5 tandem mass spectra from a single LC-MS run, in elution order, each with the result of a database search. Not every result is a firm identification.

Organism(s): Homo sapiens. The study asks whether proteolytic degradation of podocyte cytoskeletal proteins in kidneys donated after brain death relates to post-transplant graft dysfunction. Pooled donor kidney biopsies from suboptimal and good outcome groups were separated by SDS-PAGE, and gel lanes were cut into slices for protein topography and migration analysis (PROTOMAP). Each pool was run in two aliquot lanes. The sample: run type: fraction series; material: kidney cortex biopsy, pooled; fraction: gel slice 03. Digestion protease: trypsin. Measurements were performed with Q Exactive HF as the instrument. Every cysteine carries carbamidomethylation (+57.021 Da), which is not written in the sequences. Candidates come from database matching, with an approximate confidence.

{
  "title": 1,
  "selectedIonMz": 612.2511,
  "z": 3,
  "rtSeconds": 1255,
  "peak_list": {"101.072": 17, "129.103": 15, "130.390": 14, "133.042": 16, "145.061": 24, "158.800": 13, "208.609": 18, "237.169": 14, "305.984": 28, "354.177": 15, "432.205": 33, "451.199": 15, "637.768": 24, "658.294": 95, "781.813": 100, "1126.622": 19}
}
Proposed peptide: SGQCQGRDQCPEPCR (confidence 0.90)
Source protein: Agrin (AGRN, O00468)
Precursor neutral mass: 1833.731 Da
Order not fixed by the main ion series: S1-G2, C4-Q5, G6-C10, P11-E12, P13-R15
Peak labels:
mz,ion
781.813,y12++
658.294,y5
432.205,y3
145.061,b2
637.768,y10++
101.072,Q immonium
133.042,C(cam) immonium

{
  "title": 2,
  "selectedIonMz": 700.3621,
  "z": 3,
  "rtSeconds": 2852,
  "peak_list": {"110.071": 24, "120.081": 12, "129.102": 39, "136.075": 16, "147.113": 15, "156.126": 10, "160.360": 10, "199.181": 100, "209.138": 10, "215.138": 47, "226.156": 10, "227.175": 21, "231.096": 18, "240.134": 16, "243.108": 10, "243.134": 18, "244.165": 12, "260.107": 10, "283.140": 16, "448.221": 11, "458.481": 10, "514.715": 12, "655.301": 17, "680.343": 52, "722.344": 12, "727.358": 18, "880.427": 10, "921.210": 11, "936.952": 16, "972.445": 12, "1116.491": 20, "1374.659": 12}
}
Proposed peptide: LIGVTEIEKGSSYGNQEFK (confidence 0.90)
Source protein: 1-acyl-sn-glycerol-3-phosphate acyltransferase gamma (AGPAT3, Q9NRZ7)
Precursor neutral mass: 2098.064 Da
Order not fixed by the main ion series: G3-K9, G10-S11, S12-Y13, G14-F18
Peak labels:
mz,ion
199.181,a2
129.102,y1-H2O
227.175,b2
1116.491,y10
936.952,y17++
136.075,Y immonium
147.113,y1
722.344,y6
120.081,F immonium
972.445,y8

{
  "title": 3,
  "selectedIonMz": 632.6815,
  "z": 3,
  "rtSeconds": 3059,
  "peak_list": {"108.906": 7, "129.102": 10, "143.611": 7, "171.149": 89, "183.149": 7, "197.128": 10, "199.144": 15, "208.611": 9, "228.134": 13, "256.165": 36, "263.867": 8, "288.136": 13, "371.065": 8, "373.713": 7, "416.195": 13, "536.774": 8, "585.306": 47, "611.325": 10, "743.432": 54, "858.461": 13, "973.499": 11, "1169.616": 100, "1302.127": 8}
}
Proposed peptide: VVGMVGALPVDDPTLREK (confidence 0.90)
Source protein: N-acetyltransferase 8 (NAT8, Q9UHE5)
Precursor neutral mass: 1895.023 Da
Order not fixed by the main ion series: M4-L8, P9-V10, P13-K18
Peak labels:
mz,ion
1169.616,y10
171.149,a2
743.432,y6
585.306,y10++
256.165,b3
199.144,b2
228.134,internal VGA
288.136,internal VGM
858.461,y7
973.499,y8
129.102,y1-H2O
197.128,internal PV

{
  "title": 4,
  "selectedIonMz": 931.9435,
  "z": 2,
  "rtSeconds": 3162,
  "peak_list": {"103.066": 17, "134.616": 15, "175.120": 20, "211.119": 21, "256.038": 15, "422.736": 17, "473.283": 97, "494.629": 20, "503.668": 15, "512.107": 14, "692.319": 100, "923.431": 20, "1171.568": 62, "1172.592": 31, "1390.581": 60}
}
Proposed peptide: ARWYDYYTGVDINAR (confidence 0.60)
Precursor neutral mass: 1861.872 Da
Peak labels:
mz,ion
692.319,b5
473.283,y4
1171.568,y10
1390.581,b11
211.119,b2-NH3
175.120,y1
923.431,p-NH3++

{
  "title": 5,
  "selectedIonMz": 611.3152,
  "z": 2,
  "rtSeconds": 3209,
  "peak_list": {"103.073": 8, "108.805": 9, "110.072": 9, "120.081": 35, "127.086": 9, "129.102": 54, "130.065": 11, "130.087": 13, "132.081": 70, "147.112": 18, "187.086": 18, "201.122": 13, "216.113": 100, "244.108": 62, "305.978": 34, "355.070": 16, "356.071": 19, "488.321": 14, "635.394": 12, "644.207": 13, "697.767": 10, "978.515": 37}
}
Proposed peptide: GWDDLFNKVK (confidence 0.80)
Precursor neutral mass: 1220.616 Da
Peak labels:
mz,ion
216.113,a2
244.108,b2
129.102,y1-H2O
978.515,y8
120.081,F immonium
147.112,y1
488.321,y4
130.087,y1-NH3
635.394,y5